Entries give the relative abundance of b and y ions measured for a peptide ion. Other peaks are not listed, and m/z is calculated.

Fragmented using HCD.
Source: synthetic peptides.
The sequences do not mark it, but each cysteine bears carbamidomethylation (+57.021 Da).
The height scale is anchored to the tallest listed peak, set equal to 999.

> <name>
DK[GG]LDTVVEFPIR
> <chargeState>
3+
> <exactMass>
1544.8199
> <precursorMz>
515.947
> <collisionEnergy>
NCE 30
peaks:
[175.119]=200 [y1], [193.132]=90 [y3++], [266.666]=60 [y4++], [288.203]=40 [y2], [344.169]=20 [b5++], [358.172]=50 [b2], [380.721]=40 [y6++], [385.256]=519 [y3],
[393.703]=20 [b6++], [443.237]=20 [b7++], [471.256]=70 [b3], [532.324]=739 [y4], [586.283]=70 [b4], [661.367]=999 [y5], [687.331]=380 [b5], [760.435]=639 [y6],
[786.399]=589 [b6], [859.504]=30 [y7], [885.468]=90 [b7], [1014.510]=90 [b8]

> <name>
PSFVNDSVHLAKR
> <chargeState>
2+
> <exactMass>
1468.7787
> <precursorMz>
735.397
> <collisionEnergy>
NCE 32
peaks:
[175.119]=480 [y1], [185.092]=240 [b2], [303.214]=110 [y2], [332.160]=340 [b3], [374.251]=200 [y3], [487.335]=120 [y4], [520.286]=200 [y9++], [569.820]=150 [y10++],
[624.394]=280 [y5], [643.354]=340 [y11++], [660.299]=110 [b6], [686.870]=390 [y12++], [810.494]=260 [y7], [925.521]=160 [y8], [1039.564]=999 [y9], [1138.633]=280 [y10]

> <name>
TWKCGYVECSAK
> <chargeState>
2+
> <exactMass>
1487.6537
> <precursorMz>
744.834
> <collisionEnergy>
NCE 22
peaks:
[147.113]=80 [y1], [288.134]=470 [b2], [305.182]=30 [y3], [416.229]=120 [b3], [465.213]=70 [y4], [576.260]=200 [b4], [594.255]=130 [y5], [601.271]=999 [y10++],
[693.324]=130 [y6], [694.310]=170 [y11++], [796.345]=40 [b6], [856.387]=50 [y7], [895.413]=50 [b7], [913.408]=320 [y8], [1024.456]=90 [b8], [1073.439]=739 [y9],
[1201.534]=350 [y10], [1342.555]=70 [b11]

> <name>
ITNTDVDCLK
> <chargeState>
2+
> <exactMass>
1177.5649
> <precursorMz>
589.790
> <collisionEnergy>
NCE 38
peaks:
[147.113]=290 [y1], [215.139]=519 [b2], [260.197]=290 [y2], [420.228]=989 [y3], [535.254]=999 [y4], [634.323]=769 [y5], [749.350]=549 [y6], [759.352]=10 [b7],
[850.398]=480 [y7], [964.440]=500 [y8], [1065.488]=340 [y9]

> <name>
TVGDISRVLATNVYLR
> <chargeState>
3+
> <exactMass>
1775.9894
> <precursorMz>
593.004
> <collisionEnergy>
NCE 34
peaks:
[175.119]=50 [y1], [201.123]=110 [b2], [451.266]=30 [y3], [550.335]=20 [y4], [646.378]=40 [y11++], [664.378]=20 [y5], [702.920]=230 [y12++], [760.433]=40 [y13++],
[765.425]=30 [y6], [788.944]=999 [y14++], [836.462]=40 [y7], [838.478]=60 [y15++], [949.547]=30 [y8], [1048.615]=20 [y9]